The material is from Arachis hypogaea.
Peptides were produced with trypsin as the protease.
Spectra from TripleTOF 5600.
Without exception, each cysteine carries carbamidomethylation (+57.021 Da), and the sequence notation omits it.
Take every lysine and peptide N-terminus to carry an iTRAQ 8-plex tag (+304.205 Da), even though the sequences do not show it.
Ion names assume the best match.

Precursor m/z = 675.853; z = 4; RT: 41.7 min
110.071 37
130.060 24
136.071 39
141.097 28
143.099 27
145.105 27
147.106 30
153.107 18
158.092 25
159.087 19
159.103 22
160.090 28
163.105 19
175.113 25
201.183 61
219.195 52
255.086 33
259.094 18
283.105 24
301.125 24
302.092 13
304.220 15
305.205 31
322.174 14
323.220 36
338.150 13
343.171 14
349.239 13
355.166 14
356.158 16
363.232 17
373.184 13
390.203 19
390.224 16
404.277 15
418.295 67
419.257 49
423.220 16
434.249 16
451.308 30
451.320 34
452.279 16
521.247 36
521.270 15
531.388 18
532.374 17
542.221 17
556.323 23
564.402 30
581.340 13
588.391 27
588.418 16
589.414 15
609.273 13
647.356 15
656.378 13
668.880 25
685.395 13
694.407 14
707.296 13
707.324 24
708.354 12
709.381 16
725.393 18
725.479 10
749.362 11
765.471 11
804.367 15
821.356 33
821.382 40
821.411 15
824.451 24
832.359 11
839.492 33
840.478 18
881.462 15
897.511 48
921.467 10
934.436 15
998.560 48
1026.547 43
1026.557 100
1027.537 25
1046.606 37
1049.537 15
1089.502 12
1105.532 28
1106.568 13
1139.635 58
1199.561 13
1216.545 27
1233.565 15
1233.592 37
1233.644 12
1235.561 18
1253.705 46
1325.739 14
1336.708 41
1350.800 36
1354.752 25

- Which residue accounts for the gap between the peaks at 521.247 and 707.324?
  Subtraction gives 186.077, which matches the residue mass of tryptophan (W) (186.079).

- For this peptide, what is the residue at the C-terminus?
  R, that is, arginine.

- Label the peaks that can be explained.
  110.071: Imm-H, 158.092: y(1)-NH3, 363.232: b(4)^2, 373.184: y(3)-NH3, 390.203: y(3), 418.295: b(1), 521.247: y(4), 531.388: b(2), 588.391: b(3), 707.324: y(5), 725.393: b(11)-H2O^2, 821.382: y(6), 840.478: b(5), 897.511: b(6), 998.560: a(7), 1026.557: b(7), 1105.532: y(9), 1139.635: b(8), 1216.545: y(10)-NH3, 1233.592: y(10), 1336.708: b(10)-H2O, 1354.752: b(10)

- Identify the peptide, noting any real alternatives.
  LLGHN(deam)GEINTIQGNLNWMQSR
Certainty: 95%
Other candidates: n/a

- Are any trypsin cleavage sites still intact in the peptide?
  None present.